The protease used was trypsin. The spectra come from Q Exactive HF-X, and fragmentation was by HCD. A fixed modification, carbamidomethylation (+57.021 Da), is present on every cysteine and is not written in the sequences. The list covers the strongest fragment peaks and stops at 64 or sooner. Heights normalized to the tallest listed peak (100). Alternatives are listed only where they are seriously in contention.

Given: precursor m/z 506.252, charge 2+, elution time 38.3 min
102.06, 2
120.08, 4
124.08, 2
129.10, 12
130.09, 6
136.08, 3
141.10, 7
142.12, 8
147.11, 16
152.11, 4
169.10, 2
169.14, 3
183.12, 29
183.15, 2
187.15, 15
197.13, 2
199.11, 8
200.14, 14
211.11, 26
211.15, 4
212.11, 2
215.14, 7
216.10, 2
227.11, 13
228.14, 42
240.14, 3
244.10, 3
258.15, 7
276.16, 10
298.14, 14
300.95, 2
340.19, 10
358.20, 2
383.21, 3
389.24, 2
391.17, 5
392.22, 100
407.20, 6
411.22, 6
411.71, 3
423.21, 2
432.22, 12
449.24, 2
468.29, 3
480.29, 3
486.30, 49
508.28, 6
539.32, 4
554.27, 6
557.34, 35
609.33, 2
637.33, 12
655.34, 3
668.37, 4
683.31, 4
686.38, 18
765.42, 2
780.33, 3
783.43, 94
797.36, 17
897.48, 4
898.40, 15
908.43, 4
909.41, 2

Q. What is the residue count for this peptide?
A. Its length is 8 residues.

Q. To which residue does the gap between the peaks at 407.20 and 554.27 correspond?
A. Gap: 147.07 | Match: phenylalanine (F) | Residue mass: 147.07

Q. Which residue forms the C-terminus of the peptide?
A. K = lysine.

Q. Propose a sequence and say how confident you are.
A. LTNEFMEK 0.99

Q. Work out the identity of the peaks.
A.
mz,ion
102.06,immonium E
120.08,immonium F
129.10,y1-H2O
130.09,y1-NH3
147.11,y1
187.15,a2
197.13,b2-H2O
215.14,b2
258.15,y2-H2O
276.16,y2
407.20,y3
554.27,y4
683.31,y5
780.33,y6-NH3
797.36,y6
898.40,y7
Probable co-eluting peptide: INPEAPLEK, charge 2, m/z 505.79; its peaks: b2 228.14, y3 389.24, y4 486.30, y5 557.34, y6 686.38, y7 783.43, y8 897.48